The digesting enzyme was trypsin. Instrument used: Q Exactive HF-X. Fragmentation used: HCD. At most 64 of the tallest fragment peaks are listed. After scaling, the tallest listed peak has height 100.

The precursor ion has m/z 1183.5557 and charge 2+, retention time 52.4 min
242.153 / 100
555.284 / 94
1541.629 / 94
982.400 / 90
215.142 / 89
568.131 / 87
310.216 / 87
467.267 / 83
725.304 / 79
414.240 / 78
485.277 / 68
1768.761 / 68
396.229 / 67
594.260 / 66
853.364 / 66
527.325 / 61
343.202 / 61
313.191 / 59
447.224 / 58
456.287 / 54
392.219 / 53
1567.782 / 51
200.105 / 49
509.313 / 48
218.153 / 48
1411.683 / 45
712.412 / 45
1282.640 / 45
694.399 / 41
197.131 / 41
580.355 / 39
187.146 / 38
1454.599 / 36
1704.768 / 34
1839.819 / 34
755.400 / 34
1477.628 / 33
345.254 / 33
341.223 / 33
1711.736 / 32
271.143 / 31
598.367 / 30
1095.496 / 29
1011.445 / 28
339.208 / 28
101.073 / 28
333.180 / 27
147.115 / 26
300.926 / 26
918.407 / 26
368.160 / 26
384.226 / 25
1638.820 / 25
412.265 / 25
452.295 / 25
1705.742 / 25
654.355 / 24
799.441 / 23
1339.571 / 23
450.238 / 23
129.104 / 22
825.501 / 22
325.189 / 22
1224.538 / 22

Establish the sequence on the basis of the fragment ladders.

The precursor ion (m/z 1183.5557, charge 2+) has a neutral mass of 2365.097 Da.

In the y series, reading runs from the C-terminus and begins at water plus a proton (19.018):
y1 147.115: +128.097 = K
y2 218.153: +71.038 = A
y3 333.180: +115.027 = D
y4 447.224: +114.044 = N
y5 594.260: +147.036 = M(+15.99)
y6 725.304: +131.044 = M
y7 853.364: +128.060 = Q
y8 982.400: +129.036 = E
y9 1095.496: +113.096 = L/I
y10 1224.538: +129.042 = E
y11 1339.571: +115.033 = D
y12 1454.599: +115.028 = D
y13 1541.629: +87.030 = S
y15 1711.736: +170.107 = perhaps A + V, or G + L/I (order unknown)
y16 1768.761: +57.025 = G
From the end of the y ladder to the whole peptide (MH+): 597.34 = a gap (residues unknown)

Reading from the N-terminal end, the b series starts at a proton (1.007):
b2 215.142: +214.135 = perhaps L/I + T (order unknown)
b4 456.287: +241.145 = perhaps L/I + Q (order unknown)
b5 527.325: +71.038 = A
b6 598.367: +71.042 = A
b? 712.412: +114.045 = maybe N, or G + G
b? 825.501: +113.089 = L/I

b 712.412 plus y 1711.736 differs from the neutral mass plus two protons by 57.04 = G

That gives <214.135><241.145>AAGGLSDDELEQMM[+15.9949]NDAK; these steps do not settle the rest. Any L could be I.

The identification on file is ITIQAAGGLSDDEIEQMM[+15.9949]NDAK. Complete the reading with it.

The gap of 214.135 is IT, calculated 214.132.
The gap of 241.145 is IQ, calculated 241.143.
The peptide's calculated mass is 2365.078 Da.

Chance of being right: 85%
Annotated peaks: Q immonium (101.073), y1-H2O (129.104), y1 (147.115), a2 (187.146), b2-H2O (197.131), int. QA (200.105), b2 (215.142), y2 (218.153), int. IQ (242.153), int. QAA (271.143), b3-H2O (310.216), int. IQA (313.191), int. TIQ-H2O (325.189), y3 (333.180), int. TIQ (343.202), int. IQAA (384.226), int. TIQA (414.240), y4 (447.224), b4 (456.287), b5-H2O (509.313), b5 (527.325), b6-H2O (580.355), y5 (594.260), b6 (598.367), b8-H2O (694.399), b8 (712.412), y6 (725.304), b9 (825.501), y7 (853.364), y8-CH4SO (918.407), y8 (982.400), y19-NH3²⁺ (1011.445), y9 (1095.496), y10 (1224.538), y11 (1339.571), y12 (1454.599), y13-CH4SO (1477.628), y13 (1541.629), y16-CH4SO (1704.768), y15 (1711.736), y16 (1768.761)